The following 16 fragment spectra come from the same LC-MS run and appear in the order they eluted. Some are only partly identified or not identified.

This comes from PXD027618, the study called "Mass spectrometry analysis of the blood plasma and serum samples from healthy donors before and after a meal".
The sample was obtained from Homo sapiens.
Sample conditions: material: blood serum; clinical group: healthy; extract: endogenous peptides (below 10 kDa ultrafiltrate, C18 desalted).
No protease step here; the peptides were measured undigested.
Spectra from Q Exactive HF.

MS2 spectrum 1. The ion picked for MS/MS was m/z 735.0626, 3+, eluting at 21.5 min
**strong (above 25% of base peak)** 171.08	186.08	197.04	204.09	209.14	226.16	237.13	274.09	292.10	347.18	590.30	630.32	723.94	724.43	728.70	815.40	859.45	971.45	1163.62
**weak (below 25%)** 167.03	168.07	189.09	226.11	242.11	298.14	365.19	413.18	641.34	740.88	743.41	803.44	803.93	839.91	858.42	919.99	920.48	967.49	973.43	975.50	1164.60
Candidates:
1. HVQPQPQPKPQVQLHVQSQ	90%
Fragment matches: [(1163.62, "y10"), (919.99, "y16(2+)"), (237.13, "b2"), (365.19, "b3"), (590.30, "b5"), (815.40, "b7"), (803.44, "b14(2+)"), (920.48, "y8-18"), (975.50, "y17-17(2+)"), (347.18, "b3-18"), (209.14, "a2")]

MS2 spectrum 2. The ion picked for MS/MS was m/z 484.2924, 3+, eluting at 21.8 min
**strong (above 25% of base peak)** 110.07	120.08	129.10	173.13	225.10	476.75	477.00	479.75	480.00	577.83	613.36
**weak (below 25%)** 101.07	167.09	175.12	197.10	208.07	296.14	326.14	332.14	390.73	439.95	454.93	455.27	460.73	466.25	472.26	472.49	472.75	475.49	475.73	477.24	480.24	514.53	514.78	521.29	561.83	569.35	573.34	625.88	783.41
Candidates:
1. SLKKVDSLKKAFS	90%
Fragment matches: [(390.73, "y7(2+)"), (561.83, "y10(2+)"), (625.88, "y11(2+)"), (173.13, "a2"), (120.08, "Imm-F")]

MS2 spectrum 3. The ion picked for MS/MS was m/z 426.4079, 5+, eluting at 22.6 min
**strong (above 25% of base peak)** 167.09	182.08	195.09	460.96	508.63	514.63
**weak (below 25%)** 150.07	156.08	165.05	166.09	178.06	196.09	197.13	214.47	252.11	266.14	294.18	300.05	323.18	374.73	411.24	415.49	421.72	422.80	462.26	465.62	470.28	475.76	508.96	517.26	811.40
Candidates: unassigned

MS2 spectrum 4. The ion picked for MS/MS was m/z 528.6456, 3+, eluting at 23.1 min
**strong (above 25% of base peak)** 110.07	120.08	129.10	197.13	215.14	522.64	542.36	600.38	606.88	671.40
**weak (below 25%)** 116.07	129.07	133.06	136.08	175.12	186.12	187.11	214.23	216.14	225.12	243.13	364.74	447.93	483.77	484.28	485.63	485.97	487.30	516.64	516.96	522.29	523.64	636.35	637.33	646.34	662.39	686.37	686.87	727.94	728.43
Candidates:
1. ELEEARKKLAQIR	99%
Fragment matches: [(175.12, "y1"), (487.30, "y4"), (600.38, "y5"), (364.74, "y6(2+)"), (542.36, "y9(2+)"), (606.88, "y10(2+)"), (671.40, "y11(2+)"), (727.94, "y12(2+)"), (485.63, "y12(3+)"), (243.13, "b2"), (662.39, "y11-18(2+)"), (225.12, "b2-18"), (483.77, "b8-18(2+)"), (215.14, "a2"), (522.64, "p-18(3+)")]

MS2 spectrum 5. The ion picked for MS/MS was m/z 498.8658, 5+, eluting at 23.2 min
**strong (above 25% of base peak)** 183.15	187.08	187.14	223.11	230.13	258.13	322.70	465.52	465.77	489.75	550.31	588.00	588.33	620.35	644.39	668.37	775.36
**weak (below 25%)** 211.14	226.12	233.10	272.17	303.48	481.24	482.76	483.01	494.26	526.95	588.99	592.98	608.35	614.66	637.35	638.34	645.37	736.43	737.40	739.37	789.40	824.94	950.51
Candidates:
1. AWGESTPLANKPGKQSGHPKFPR	90%
Fragment matches: [(272.17, "y2"), (644.39, "y5"), (322.70, "y5(2+)"), (668.37, "y12(2+)"), (824.94, "y15(2+)"), (550.31, "y15(3+)"), (588.00, "y16(3+)"), (620.35, "y17(3+)"), (258.13, "b2"), (230.13, "a2"), (588.33, "y16(3+) iso1")]

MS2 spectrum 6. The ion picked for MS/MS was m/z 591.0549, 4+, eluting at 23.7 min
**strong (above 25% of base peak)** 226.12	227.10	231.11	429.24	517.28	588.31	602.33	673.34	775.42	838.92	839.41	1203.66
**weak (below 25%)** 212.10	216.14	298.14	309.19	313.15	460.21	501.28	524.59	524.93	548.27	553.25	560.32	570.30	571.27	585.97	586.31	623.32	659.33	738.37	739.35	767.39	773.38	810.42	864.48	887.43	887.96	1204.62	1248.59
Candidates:
1. KFSPGAPGGSGSQPNQKLGHPEAL	90%
Fragment matches: [(429.24, "y4"), (623.32, "y6"), (1203.66, "y11"), (602.33, "y11(2+)"), (738.37, "y14(2+)"), (810.42, "y16(2+)"), (838.92, "y17(2+)"), (887.43, "y18(2+)"), (517.28, "b5"), (588.31, "b6"), (548.27, "y5-18"), (773.38, "y15-17(2+)"), (570.30, "b6-18"), (571.27, "b13-17(2+)"), (560.32, "a6"), (212.10, "int(PN)"), (226.12, "int(QP)"), (227.10, "int(PE)"), (298.14, "int(PEA)"), (313.15, "int(SQP)")]

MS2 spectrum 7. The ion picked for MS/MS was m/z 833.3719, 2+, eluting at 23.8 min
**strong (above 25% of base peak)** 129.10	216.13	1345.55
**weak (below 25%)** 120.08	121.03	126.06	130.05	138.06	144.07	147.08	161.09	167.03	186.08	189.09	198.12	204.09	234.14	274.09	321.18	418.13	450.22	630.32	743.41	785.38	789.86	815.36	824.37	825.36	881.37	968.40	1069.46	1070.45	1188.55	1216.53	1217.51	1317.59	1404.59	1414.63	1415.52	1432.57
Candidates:
1. STSYNRGDSTFESKS	99%
Fragment matches: [(234.14, "y2"), (321.18, "y3"), (450.22, "y4"), (785.38, "y7"), (789.86, "y14(2+)"), (189.09, "b2"), (881.37, "b8"), (968.40, "b9"), (1069.46, "b10"), (1216.53, "b11"), (216.13, "y2-18"), (161.09, "a2"), (824.37, "p-18(2+)"), (120.08, "Imm-F")]

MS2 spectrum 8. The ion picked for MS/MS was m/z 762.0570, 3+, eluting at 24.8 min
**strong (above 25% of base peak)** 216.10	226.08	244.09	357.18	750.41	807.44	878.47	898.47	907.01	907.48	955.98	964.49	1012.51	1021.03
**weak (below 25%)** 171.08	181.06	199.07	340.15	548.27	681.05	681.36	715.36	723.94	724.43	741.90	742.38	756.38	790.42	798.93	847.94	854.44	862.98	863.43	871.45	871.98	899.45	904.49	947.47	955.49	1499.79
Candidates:
1. NEIDAQNPQIKRITDKADTN	90%
Fragment matches: [(548.27, "y5"), (1499.79, "y13"), (750.41, "y13(2+)"), (807.44, "y14(2+)"), (871.45, "y15(2+)"), (964.49, "y17(2+)"), (1021.03, "y18(2+)"), (244.09, "b2"), (357.18, "b3"), (741.90, "y13-17(2+)"), (798.93, "y14-17(2+)"), (898.47, "y16-17(2+)"), (955.49, "y17-18(2+)"), (955.98, "y17-17(2+)"), (1012.51, "y18-17(2+)"), (226.08, "b2-18"), (340.15, "b3-17"), (216.10, "a2"), (756.38, "p-17(3+)")]

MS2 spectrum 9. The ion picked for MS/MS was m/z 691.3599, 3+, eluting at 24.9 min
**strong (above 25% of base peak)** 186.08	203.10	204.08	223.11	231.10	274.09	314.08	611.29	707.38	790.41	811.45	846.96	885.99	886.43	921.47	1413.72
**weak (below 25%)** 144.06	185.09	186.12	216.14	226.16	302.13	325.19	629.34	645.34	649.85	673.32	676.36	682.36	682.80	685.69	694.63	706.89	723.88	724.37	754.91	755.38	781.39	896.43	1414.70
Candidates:
1. TEAPLNPKANREKMTQIM	60%
2. none of these	40%
Fragment matches: [(723.88, "y12(2+)"), (231.10, "b2"), (302.13, "b3"), (203.10, "a2"), (685.69, "p-17(3+)"), (325.19, "int(PLN)")]

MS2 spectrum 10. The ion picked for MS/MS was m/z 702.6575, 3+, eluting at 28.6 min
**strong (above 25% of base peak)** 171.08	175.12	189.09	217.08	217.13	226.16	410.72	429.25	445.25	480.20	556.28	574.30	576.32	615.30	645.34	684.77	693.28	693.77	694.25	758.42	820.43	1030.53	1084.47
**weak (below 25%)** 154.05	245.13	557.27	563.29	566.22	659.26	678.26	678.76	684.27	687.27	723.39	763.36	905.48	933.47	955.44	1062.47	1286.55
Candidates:
1. SDPGPHPEPGEGEPFFPKGQ	60%
2. none of these	40%
Fragment matches: [(429.25, "y4"), (576.32, "y5"), (723.39, "y6"), (820.43, "y7"), (410.72, "y7(2+)"), (1286.55, "b13")]

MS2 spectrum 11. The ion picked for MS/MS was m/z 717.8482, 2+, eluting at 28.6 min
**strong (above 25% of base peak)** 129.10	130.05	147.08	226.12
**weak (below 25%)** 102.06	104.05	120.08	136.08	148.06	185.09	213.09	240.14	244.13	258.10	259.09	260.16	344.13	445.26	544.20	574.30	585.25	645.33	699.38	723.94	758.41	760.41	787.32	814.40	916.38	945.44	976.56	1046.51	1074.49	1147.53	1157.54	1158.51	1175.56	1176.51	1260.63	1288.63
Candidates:
1. AENRLTEMETLQ	90%
Fragment matches: [(147.08, "y1"), (260.16, "y2"), (814.40, "b7"), (945.44, "b8"), (1074.49, "b9"), (1175.56, "b10"), (1288.63, "b11"), (130.05, "y1-17"), (1157.54, "b10-18"), (1158.51, "b10-17"), (1260.63, "a11"), (102.06, "Imm-E"), (104.05, "Imm-M")]

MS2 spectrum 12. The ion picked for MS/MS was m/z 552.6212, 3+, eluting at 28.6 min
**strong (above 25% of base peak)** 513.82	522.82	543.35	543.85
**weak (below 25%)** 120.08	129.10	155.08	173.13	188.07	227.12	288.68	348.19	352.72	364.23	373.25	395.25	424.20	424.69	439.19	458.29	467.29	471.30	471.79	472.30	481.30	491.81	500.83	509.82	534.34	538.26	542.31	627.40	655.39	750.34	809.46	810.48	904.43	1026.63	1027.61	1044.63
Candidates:
1. SRQLGLPGPPDVPDHA	99%
Fragment matches: [(227.12, "y2"), (439.19, "y4"), (538.26, "y5"), (750.34, "y7"), (424.20, "y8(2+)"), (904.43, "y9"), (542.31, "b5"), (655.39, "b6"), (809.46, "b8"), (627.40, "a6")]

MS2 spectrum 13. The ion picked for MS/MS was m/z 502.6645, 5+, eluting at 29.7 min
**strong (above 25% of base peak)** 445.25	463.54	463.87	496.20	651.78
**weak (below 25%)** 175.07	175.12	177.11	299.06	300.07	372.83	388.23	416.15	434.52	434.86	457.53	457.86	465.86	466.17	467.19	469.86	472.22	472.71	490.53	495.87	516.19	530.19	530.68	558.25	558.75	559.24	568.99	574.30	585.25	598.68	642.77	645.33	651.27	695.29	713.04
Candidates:
1. [Acetyl]-SDKPDMAEIEKFDKSKLKKTE	60%
2. none of these	40%
Fragment matches: [(598.68, "y15(3+)"), (713.04, "y18(3+)"), (585.25, "b5")]

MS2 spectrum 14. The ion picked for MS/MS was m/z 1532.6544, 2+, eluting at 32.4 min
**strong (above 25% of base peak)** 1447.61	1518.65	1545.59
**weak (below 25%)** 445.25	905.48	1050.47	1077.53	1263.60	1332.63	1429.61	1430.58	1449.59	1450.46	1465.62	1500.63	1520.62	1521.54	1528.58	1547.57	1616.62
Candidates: not identified

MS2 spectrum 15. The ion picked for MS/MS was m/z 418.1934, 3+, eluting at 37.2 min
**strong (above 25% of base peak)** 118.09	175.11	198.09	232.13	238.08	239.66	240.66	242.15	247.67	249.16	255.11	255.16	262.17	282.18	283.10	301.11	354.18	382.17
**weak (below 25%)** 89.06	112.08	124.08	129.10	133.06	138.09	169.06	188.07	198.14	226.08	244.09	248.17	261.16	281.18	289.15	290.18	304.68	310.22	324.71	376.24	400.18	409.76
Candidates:
1. NADVQSKM[Oxidation]MVN	40%
2. VGGVQCQTM[Oxidation]TVN	20%
3. none of these	40%
The evidence is split between these peptides.
Fragment matches for the first candidate: [(133.06, "y1"), (232.13, "y2"), (301.11, "b3"), (400.18, "b4"), (169.06, "b2-17"), (283.10, "b3-18"), (382.17, "b4-18")]

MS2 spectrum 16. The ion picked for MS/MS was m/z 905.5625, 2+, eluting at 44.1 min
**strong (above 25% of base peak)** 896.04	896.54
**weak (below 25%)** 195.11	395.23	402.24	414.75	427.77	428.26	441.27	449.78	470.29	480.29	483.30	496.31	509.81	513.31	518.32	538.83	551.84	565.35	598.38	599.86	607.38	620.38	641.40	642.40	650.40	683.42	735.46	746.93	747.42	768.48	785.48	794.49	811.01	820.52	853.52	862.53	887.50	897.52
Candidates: unknown